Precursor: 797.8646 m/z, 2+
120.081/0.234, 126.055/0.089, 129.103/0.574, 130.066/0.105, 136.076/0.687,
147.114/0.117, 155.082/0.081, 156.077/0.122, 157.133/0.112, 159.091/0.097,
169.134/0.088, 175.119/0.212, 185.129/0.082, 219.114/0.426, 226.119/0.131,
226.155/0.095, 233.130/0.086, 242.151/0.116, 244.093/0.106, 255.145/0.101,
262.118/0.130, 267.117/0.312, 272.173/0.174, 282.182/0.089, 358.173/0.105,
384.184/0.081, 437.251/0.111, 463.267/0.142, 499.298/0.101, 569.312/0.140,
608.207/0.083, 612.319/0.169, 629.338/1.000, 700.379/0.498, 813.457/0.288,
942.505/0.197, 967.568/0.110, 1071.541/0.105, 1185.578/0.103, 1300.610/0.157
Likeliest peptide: YMDNEEIAPPYPR, probability 99%
PTMs: none; Cleavages seen: 9 of 12; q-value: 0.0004; Peptide ends: one end was not made by the enzyme
Peaks accounted for: 629.338 [y5+], 136.076 [immonium Y], 700.379 [y6+], 267.117 [a2+], 813.457 [y7+], 175.119 [y1+], 942.505 [y8+], 272.173 [y2+], 612.319 [y5-NH3+], 1300.610 [y11+], 157.133 [int(IA-CO)], 244.093 [int(NE)], 358.173 [int(PPY)], 1071.541 [y9+], 1185.578 [y10+], 255.145 [y2-NH3+], 282.182 [int(IAP)], 185.129 [int(IA)]

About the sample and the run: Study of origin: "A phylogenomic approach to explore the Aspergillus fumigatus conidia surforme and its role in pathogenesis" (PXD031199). Sample details: material: conidial surface peptides (trypsin shaving); medium: potato dextrose agar. Proteins were digested with trypsin. Measured on Q Exactive HF.